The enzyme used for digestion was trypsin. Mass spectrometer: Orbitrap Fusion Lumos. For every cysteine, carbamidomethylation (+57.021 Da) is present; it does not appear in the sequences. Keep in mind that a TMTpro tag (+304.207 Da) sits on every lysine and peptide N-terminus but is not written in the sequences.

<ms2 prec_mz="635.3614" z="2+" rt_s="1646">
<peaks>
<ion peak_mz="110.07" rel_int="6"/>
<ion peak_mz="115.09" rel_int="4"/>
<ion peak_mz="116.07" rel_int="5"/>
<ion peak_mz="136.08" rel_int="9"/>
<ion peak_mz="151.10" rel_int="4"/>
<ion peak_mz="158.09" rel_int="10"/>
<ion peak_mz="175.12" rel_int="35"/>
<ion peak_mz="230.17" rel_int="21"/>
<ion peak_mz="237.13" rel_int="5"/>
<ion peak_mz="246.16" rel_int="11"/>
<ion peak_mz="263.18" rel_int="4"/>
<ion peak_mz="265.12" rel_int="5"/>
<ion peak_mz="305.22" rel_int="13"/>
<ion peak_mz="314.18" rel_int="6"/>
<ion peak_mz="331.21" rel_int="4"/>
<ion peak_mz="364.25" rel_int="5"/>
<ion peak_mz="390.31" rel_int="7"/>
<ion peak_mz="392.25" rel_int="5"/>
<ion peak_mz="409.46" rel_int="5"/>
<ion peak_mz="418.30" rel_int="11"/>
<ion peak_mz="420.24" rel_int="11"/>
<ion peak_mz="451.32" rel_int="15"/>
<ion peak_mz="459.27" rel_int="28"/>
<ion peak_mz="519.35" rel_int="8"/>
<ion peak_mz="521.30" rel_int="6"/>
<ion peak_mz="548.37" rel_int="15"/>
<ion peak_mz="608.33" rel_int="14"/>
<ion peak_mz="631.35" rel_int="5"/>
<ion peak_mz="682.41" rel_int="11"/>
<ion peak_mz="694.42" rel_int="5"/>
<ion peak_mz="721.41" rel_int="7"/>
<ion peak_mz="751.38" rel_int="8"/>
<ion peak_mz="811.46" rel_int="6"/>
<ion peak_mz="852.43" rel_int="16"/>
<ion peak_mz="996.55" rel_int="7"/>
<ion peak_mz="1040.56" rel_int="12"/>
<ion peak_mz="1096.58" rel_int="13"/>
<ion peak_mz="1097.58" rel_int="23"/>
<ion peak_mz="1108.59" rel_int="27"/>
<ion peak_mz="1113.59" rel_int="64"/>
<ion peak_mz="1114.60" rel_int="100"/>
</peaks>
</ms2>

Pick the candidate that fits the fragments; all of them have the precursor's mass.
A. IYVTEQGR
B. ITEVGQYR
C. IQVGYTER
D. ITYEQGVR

Best fit: D
Matching the b and y ions to the spectrum gives 3 for A, 5 for B, 3 for C and 10 for D.

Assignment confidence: high, 99%
Explained peaks: 175.12 = y1, 331.21 = y3, 459.27 = y4, 751.38 = y6, 852.43 = y7, 418.30 = b1, 519.35 = b2, 682.41 = b3, 811.46 = b4, 996.55 = b6, 158.09 = y1-NH3, 314.18 = y3-NH3, 390.31 = a1, 136.08 = imm Y, 305.22 = intact tag